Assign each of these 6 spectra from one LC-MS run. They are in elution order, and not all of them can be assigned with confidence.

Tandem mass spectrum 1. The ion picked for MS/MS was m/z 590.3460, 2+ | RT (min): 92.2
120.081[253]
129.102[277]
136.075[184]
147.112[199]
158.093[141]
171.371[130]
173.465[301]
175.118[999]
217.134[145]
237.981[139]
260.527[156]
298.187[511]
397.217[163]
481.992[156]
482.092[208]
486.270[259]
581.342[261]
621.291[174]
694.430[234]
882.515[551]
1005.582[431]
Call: (fo)-IRPVSLPVDR (35%)
Annotated peaks:
ion	m/z
y1	175.118
y8	882.515
b2	298.187
b9	1005.582
b5	581.342
y4	486.270
b6	694.430
y1-NH3	158.093

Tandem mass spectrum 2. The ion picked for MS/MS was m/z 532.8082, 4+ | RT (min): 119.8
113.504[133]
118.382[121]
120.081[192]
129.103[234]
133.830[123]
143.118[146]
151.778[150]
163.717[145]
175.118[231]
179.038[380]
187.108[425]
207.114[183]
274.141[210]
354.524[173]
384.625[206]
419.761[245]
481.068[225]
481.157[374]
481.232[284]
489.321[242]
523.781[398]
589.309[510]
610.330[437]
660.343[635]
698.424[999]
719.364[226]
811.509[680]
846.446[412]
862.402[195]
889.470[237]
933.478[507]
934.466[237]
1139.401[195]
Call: IRVESLLVTAISK(cm)ASAQQR (40%)
Annotated peaks:
ion	m/z
b6	698.424
b7	811.509
y6	660.343
y5	589.309
y8	933.478
y7	846.446
y9(2+)	523.781
y1	175.118
internal-SK(cm)	274.141

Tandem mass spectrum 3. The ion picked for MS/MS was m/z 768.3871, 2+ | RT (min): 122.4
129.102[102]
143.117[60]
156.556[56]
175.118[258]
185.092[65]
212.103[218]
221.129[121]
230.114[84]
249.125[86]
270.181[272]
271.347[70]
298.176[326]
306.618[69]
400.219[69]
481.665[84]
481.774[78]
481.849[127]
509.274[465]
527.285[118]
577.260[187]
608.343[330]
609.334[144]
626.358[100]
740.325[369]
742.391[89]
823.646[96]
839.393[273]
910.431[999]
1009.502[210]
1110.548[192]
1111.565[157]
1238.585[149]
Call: (fo)-LGVQTVAVYSEADR (85%)
Annotated peaks:
ion	m/z
y8	910.431
b5-H2O	509.274
y6	740.325
b6-H2O	608.343
b3	298.176
y7	839.393
a3	270.181
y1	175.118
internal-QT-H2O	212.103
y9	1009.502
y10	1110.548
y5	577.260
b5	527.285
b6	626.358
internal-QT	230.114
internal-QTVA	400.219

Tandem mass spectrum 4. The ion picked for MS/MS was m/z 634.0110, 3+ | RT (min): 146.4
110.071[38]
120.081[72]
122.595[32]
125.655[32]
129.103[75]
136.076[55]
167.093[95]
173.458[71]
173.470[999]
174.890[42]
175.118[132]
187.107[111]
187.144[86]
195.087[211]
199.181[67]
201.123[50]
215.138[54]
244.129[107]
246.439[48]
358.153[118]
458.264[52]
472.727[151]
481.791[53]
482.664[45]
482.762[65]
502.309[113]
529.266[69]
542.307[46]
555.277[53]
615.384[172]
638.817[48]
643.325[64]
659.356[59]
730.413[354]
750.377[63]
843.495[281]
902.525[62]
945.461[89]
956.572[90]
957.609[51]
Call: GHYTIGK(cm)EIIDLVLDR (35%)
Annotated peaks:
ion	m/z
y6	730.413
y7	843.495
b2	195.087
y5	615.384
b8(2+)	472.727
y1	175.118
b3	358.153
internal-GK(cm)	244.129
a2	167.093
y8	956.572
internal-TI-CO	187.144
b9(2+)	529.266
b11(2+)	643.325
imm(Y)	136.076
internal-TI	215.138
internal-TIGK(cm)	458.264
imm(H)	110.071

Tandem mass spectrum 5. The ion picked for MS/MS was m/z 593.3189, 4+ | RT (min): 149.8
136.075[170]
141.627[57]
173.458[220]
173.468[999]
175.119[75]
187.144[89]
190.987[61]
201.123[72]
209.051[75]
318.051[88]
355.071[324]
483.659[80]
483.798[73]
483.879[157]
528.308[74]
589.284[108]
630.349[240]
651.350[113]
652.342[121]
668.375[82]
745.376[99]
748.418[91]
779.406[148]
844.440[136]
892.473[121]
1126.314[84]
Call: DIHTLAQLISAYSLVDPEK(cm)AK (35%)
Annotated peaks:
ion	m/z
y5	630.349
imm(Y)	136.075
b7	779.406
y7	844.440
b6	651.350
y6	745.376
a2	201.123

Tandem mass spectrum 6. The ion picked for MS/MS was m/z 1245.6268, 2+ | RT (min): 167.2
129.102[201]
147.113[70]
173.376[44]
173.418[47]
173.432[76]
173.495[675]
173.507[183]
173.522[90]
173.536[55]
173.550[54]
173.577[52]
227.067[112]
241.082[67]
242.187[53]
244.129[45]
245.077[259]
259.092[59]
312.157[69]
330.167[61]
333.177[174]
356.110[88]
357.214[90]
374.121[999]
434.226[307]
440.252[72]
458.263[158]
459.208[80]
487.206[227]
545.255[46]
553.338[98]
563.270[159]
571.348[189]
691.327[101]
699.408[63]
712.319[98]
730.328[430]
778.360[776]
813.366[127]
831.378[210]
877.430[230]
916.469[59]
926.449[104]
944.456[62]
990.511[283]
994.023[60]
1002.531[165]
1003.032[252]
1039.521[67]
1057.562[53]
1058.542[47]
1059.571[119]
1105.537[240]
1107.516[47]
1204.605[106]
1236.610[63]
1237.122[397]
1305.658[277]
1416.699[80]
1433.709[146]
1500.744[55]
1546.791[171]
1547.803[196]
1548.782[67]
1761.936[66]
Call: (fo)-SEEIKDTILQTVDLVSQETGEK (85%); else S(fo)EEIKDTILQTVDLVSQETGEK (5%)
The site of the modification is ambiguous.
Annotated peaks, assuming the first:
ion	m/z
b3	374.121
y7	778.360
b6	730.328
precursor-NH3(2+)	1237.122
y4	434.226
y9	990.511
y12	1305.658
b2	245.077
y18(2+)+i	1003.032
y10	1105.537
y8	877.430
b4	487.206
b7	831.378
y1-H2O	129.102
y14+i	1547.803
y3	333.177
y14	1546.791
y18(2+)	1002.531
y5	563.270
internal-IKDT	458.263
y13	1433.709
b7-H2O	813.366
b2-H2O	227.067
y11	1204.605
b8-H2O	926.449
y6	691.327
b6-H2O	712.319
internal-IKD	357.214
b3-H2O	356.110
y13-NH3	1416.699
a4	459.208
y1	147.113
internal-DTI-H2O	312.157
internal-EE-H2O	241.082
b8	944.456
internal-DTI	330.167
y18-NH3(2+)	994.023
a8	916.469
internal-EE	259.092
b13	1500.744
internal-IK	242.187
y5-H2O	545.255
internal-KD	244.129

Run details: Taxonomy: Homo sapiens. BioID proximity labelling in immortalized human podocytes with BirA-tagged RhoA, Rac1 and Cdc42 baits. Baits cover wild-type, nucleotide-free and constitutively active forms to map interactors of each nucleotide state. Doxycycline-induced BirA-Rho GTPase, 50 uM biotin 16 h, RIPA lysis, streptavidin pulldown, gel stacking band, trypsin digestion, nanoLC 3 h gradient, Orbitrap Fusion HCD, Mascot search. Sample conditions: material: immortalized podocytes, streptavidin pulldown. Digestion protease: trypsin. The spectra were recorded on Orbitrap Fusion.